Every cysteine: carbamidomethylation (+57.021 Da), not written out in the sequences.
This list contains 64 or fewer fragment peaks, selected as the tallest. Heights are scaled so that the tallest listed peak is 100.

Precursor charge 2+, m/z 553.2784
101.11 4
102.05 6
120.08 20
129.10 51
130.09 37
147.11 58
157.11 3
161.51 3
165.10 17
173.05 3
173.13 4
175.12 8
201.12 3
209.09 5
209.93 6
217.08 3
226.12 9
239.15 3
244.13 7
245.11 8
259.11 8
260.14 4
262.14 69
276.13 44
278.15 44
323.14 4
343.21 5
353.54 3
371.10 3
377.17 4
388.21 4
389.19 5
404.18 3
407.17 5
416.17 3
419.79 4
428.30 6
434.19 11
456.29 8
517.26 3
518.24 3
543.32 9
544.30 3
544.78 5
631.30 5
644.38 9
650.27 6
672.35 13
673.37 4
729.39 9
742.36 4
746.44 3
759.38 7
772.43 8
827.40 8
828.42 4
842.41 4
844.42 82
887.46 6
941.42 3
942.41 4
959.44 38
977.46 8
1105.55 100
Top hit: RVSISEGDDK [99%]
Mods: none; Intensity explained: 64%; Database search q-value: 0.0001; Observed mass: 1104.542 Da
Peak annotations: 101.11 immonium K | 102.05 immonium E | 129.10 y1-H2O | 130.09 y1-NH3 | 147.11 y1 | 173.05 internal GD | 217.08 internal SE | 239.15 b2-NH3 | 244.13 y2-H2O | 245.11 y2-NH3 | 262.14 y2 | 343.21 b3 | 377.17 y3 | 428.30 a4 | 434.19 y4 | 456.29 b4 | 543.32 b5 | 650.27 y6 | 729.39 b7 | 827.40 b8-NH3 | 844.42 b8 | 941.42 b9-H2O | 942.41 b9-NH3 | 959.44 b9 | 1105.55 prec

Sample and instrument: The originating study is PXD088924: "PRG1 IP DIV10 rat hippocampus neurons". The origin of the sample is Rattus norvegicus. The sample: material: primary hippocampal neurons, immunoprecipitate; time: 10 days in vitro. Digestion protease: trypsin. Measurements were performed with Q Exactive HF-X as the instrument. The software merged each recognised isotope cluster into one peak at charge 1.